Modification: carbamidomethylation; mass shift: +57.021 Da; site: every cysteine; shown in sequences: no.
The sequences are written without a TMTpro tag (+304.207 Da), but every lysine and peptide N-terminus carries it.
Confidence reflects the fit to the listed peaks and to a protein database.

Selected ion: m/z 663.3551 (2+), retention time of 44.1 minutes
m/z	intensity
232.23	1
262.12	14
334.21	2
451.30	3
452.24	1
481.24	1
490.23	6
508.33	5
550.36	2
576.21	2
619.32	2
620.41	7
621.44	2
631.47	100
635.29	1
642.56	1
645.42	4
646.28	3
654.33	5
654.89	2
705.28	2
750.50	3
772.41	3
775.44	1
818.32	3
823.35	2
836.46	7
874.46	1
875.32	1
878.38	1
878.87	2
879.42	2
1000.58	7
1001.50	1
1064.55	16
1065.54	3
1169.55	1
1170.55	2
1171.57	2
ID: M(ox)VGLDIDSR, firm
Modified residues: oxidation on M1
Precursor error: -1.9 ppm
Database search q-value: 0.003
Ions assigned:
m/z 1064.55: b7
m/z 262.12: y2
m/z 836.46: b5
m/z 490.23: y4
m/z 654.33: p-H2O^2
m/z 1065.54: b7 M+1
m/z 818.32: b5-H2O

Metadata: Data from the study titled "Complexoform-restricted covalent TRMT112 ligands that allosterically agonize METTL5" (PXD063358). Source species: Homo sapiens. Sample conditions: strain: Ramos; material: cells; extract: streptavidin enrichment of probe-labelled proteins (protein-directed ABPP); method: TMT multiplex, MS3, Orbitrap; multiplexed conditions: DMSO or competitors FWG-1A, FWG-1B, FWG-2A, FWG-2B (50 µM, 3 h) followed by alkyne probes FWG-3A, FWG-3B, FWG-4A, FWG-4B (10 µM, 1 h); fraction: 05. The protease here was trypsin. Method used for fragmentation: CID. MS2 resolution: low (0.5 m/z tolerance).